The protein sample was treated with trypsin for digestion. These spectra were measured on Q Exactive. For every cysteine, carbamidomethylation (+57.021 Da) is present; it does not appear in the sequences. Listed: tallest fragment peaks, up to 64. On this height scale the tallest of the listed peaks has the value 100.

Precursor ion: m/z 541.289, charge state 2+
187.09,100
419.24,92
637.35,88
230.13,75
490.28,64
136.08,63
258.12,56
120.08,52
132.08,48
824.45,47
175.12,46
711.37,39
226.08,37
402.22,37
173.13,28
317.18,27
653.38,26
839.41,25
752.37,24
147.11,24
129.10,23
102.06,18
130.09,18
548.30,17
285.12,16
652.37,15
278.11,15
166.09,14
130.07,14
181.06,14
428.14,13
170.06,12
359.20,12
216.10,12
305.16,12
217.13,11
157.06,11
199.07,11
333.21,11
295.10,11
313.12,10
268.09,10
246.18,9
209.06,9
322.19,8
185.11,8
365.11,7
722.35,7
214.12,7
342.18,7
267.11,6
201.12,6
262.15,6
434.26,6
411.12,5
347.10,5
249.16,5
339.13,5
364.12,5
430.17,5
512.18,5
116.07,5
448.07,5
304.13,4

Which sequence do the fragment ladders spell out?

Precursor m/z 541.289, charge 2+, neutral mass 1080.563 Da.

y ions: C-terminus first, starting mass water plus a proton (19.018):
y1 147.11: +128.09 = K
y2 246.18: +99.07 = V
y3 333.21: +87.03 = S
y4 434.26: +101.05 = T
y5 548.30: +114.04 = N
y6 711.37: +163.07 = Y
y7 824.45: +113.08 = L/I
MH+ minus the last y ion: 257.12 = a gap that could be A + W, or E + K, or E + Q

The steps fix [gap 257.12]LYNTSVK, where a mass stands for residues that they leave open. L stands for leucine or isoleucine, which have the same mass.

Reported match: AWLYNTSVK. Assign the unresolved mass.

AW weighs 257.116, for the gap of 257.12.
Calculated mass 1080.560 Da; observed 1080.563 Da.

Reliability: 99%
Ions assigned:
- 147.11: y1
- 246.18: y2
- 333.21: y3
- 434.26: y4
- 548.30: y5
- 711.37: y6
- 824.45: y7
- 258.12: b2
- 129.10: y1-H2O
- 130.09: y1-NH3
- 230.13: a2
- 136.08: Y immonium